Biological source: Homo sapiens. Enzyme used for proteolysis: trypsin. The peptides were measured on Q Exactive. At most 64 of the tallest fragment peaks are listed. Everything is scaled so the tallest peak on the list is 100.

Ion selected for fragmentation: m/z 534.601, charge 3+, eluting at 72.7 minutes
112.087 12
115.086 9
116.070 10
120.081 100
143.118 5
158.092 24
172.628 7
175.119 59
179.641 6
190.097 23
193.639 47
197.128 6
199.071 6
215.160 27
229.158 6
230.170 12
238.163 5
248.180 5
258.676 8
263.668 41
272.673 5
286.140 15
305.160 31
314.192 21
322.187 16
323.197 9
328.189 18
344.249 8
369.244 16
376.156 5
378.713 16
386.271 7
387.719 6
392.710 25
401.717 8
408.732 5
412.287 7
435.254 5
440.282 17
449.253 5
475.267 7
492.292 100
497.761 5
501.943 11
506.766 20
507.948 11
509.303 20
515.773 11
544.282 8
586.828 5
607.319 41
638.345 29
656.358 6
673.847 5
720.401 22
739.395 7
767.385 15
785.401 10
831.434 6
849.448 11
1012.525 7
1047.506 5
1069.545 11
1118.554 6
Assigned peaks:
m/z 112.087: imm(R-NH3)
m/z 120.081: imm(F)
m/z 158.092: y1-NH3
m/z 175.119: y1
m/z 193.639: b1(2+)
m/z 229.158: b2(2+)
m/z 230.170: intact tag
m/z 263.668: b3-H3PO4(2+)
m/z 286.140: int LDG
m/z 305.160: y2-NH3
m/z 322.187: y2
m/z 328.189: b4-H3PO4(2+)
m/z 386.271: b1
m/z 392.710: b5-H3PO4(2+)
m/z 440.282: b2-NH3
m/z 449.253: b6-H3PO4(2+)
m/z 475.267: y4-NH3
m/z 492.292: y4
m/z 501.943: p-H3PO4(3+)
m/z 506.766: b7-H3PO4(2+)
m/z 607.319: y5
m/z 720.401: y6
m/z 831.434: y7-H2O
m/z 849.448: y7
m/z 1012.525: b7-H3PO4
m/z 1047.506: y9-H3PO4
m/z 1069.545: b8-H3PO4
m/z 1118.554: y10-H3PO4
Peptide candidates: {"[TMT6plex]-RAS[Phospho]EELDGLFR": 0.99}
Mods: a TMT 6/10/11-plex tag on the N-terminus and phosphorylation on S3; Molecular formula: C63[13C]4H110N18[15N]O24P; Explained intensity: 65%; Cleavages seen: 8 of 10; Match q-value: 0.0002; Protein: Myocyte-specific enhancer factor 2D (MEF2D, Q14814); Taxon: Homo sapiens; Measured neutral mass: 1600.781 Da; Order not shown by the fragments: S3-E4, G8-L9